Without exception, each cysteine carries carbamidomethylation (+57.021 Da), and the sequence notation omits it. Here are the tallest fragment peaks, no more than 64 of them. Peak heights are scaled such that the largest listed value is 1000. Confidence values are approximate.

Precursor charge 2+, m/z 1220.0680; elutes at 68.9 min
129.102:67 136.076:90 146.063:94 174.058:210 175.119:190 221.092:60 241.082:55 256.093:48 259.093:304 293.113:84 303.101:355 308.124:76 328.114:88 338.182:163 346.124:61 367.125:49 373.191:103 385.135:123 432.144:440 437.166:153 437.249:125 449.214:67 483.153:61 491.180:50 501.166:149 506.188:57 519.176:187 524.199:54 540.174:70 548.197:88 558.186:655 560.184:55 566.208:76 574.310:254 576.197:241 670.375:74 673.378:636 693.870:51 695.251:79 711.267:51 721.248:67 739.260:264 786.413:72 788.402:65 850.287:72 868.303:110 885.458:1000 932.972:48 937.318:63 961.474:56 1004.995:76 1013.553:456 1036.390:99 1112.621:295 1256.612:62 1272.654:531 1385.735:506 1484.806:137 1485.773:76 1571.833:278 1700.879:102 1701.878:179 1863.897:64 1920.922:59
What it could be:
- (+42.01)-MEESGYESVLCVKPDVHVYR	high
Mods: acetylation on the N-terminus
Molecular formula: C106H163N27O35S2
Monoisotopic mass: 2438.1246 Da
Precursor mass error: -1.3 ppm
Share of listed intensity explained: 86%
Bonds covered: 19 of 19
Species: Homo sapiens
Measured neutral mass: 2438.121 Da
Ion assignments: imm. Y at 136.076 | a1 at 146.063 | b1 at 174.058 | y1 at 175.119 | int. GY at 221.092 | int. EE-H2O at 241.082 | int. EE at 259.093 | int. YE at 293.113 | b2 at 303.101 | int. SGY at 308.124 | int. EES-H2O at 328.114 | y2 at 338.182 | int. EES at 346.124 | int. VLC at 373.191 | b3 at 432.144 | int. ESGY at 437.166 | y3 at 437.249 | int. PDVH at 449.214 | a4 at 491.180 | b4-H2O at 501.166 | b4 at 519.176 | b5-H2O at 558.186 | y4 at 574.310 | b5 at 576.197 | y5 at 673.378 | a6 at 711.267 | b6-H2O at 721.248 | b6 at 739.260 | y6 at 788.402 | b7-H2O at 850.287 | b7 at 868.303 | y7 at 885.458 | b8-H2O at 937.318 | y8 at 1013.553 | b9-H2O at 1036.390 | y9 at 1112.621 | y10 at 1272.654 | y11 at 1385.735 | y12 at 1484.806 | y13 at 1571.833 | y14 at 1700.879 | y14+i at 1701.878

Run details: Material from Homo sapiens was analysed. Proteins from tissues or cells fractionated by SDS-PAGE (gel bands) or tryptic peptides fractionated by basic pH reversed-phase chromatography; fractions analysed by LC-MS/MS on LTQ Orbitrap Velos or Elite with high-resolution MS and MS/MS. The proteins underwent trypsin digestion. Fragmentation | HCD.